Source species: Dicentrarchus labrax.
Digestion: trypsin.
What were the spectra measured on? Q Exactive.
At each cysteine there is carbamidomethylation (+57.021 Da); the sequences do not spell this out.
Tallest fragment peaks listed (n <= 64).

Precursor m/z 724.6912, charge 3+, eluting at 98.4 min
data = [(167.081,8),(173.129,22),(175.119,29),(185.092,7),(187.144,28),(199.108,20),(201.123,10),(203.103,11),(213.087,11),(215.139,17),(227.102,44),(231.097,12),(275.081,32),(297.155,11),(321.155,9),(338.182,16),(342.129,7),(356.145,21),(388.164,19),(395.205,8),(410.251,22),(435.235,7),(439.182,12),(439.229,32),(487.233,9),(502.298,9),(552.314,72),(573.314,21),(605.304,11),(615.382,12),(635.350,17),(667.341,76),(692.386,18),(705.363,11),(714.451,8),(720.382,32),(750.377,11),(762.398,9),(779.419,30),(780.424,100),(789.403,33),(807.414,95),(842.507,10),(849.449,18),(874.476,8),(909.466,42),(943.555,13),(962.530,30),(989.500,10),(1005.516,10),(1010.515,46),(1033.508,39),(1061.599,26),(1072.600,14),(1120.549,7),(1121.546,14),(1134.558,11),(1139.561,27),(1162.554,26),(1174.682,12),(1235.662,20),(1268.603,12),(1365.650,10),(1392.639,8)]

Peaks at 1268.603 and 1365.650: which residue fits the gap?
Observed difference: 97.047. Matching residue: proline (P). Residue mass: 97.053.

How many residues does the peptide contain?
It contains 18 residues.

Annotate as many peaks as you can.
175.119 → y1 +R
338.182 → y2 +Y
439.229 → y3 +T
552.314 → y4 +L
667.341 → y5 +D
780.424 → y6 +L
909.466 → y7 +E
1010.515 → y8 +T
1139.561 → y9 +E
1268.603 → y10 +E
1365.650 → y11 +P
410.251 → b4
573.314 → b5 +Y
720.382 → b6 +F
807.414 → b7 +S
1033.508 → b9 +PE
1162.554 → b10 +E
1392.639 → b12 +TE
321.155 → y2-NH3
1121.546 → y9-H2O
789.403 → b7-H2O
395.205 → b7-H2O 2+
692.386 → a6
779.419 → a7
1005.516 → a9
1134.558 → a10
167.081 → int SP-H2O
185.092 → int SP
187.144 → int LT-CO
199.108 → int PE-CO
203.103 → int ET-CO
213.087 → int ET-H2O
215.139 → int LT
227.102 → int PE
231.097 → int ET
356.145 → int PEE

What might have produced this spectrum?
RPGVYFSPEETELDLTYR, 0.99
Probably mixed in: NCIVIVDSLPYR/2 at m/z 724.88, with b2 275.081, b3 388.164, y3 435.235, b4 487.233, y5 635.350, y6 750.377, y7 849.449, y8 962.530, y9 1061.599, y10 1174.682